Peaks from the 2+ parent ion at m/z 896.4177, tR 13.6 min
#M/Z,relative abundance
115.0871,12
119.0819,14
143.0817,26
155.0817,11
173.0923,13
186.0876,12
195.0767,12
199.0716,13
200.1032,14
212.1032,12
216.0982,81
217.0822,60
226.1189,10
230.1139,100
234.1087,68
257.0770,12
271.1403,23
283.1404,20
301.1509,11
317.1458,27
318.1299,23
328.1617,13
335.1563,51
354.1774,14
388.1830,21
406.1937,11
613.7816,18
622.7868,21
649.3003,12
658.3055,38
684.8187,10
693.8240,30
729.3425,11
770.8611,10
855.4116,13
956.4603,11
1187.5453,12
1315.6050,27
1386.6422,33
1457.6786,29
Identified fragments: y2 +QS at 234.1087; y3 +T at 335.1563; y4 +A at 406.1937; b2 +AA at 143.0817; b3 +Q at 271.1403; b4 +G at 328.1617; b8 at 855.4116; b9 +T at 956.4603; b12 +GSS at 1187.5453; b13++ +G at 622.7868; b14 +A at 1315.6050; b14++ at 658.3055; b15 +A at 1386.6422; b15++ at 693.8240; b16 +A at 1457.6786; b16++ at 729.3425; y2-H2O at 216.0982; y2-NH3 at 217.0822; y3-H2O at 317.1458; y3-NH3 at 318.1299; y4-H2O at 388.1830; b13-H2O++ at 613.7816; b14-H2O++ at 649.3003; b15-H2O++ at 684.8187; b17-H2O++ at 770.8611; a2 at 115.0871; int. AT-H2O at 155.0817; int. AT at 173.0923; int. QG at 186.0876; int. AQ at 200.1032; int. TQ-H2O at 212.1032; int. TQ at 230.1139; int. ATQ-H2O at 283.1404; int. ATQ at 301.1509
Call: AAQGQYVHTGSSGAAATQS
Match confidence: confident
Alternative assignments: n/a
Modified residues: none
Elemental formula: C73H114N24O29
Precursor mass error: +1.4 ppm
Intensity explained: 92%
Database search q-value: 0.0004
Taxon: Mus musculus
Order taken from the database: Q5-H8, G10-S12, Q18-S19

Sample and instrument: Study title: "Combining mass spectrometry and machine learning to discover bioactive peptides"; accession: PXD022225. organism=Mus musculus. The analysis was done without digesting the sample with a protease. Fragmentation type: HCD.